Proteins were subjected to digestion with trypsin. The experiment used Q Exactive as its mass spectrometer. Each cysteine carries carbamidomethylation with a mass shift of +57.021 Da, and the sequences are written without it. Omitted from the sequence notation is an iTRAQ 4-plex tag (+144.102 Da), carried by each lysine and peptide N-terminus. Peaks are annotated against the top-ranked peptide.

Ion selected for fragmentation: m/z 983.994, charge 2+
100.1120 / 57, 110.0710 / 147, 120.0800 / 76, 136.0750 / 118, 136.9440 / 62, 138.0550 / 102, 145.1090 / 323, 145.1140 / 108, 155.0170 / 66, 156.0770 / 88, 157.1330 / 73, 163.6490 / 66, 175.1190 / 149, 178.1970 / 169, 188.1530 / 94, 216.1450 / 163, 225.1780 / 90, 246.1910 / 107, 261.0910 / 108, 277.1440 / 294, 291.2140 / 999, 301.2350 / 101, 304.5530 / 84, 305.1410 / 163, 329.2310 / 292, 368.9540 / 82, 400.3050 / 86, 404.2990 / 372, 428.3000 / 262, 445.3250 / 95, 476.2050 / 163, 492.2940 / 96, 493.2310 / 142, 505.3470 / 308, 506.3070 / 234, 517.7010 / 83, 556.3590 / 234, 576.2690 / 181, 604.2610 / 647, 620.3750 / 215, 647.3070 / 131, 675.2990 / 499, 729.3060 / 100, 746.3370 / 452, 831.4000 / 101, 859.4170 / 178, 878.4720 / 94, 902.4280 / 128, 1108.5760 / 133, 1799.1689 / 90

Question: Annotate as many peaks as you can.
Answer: [(291.21, "y_1"), (404.30, "y_2"), (505.35, "y_3"), (620.38, "y_4"), (1108.58, "y_8"), (305.14, "b_1"), (476.21, "b_3"), (604.26, "b_4"), (675.30, "b_5"), (746.34, "b_6"), (859.42, "b_7"), (729.31, "b_6-NH3"), (277.14, "a_1"), (576.27, "a_4"), (647.31, "a_5"), (261.09, "ME internal"), (145.11, "cleaved tag")]

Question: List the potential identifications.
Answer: CGNQAAIMELDDTLK, 0.99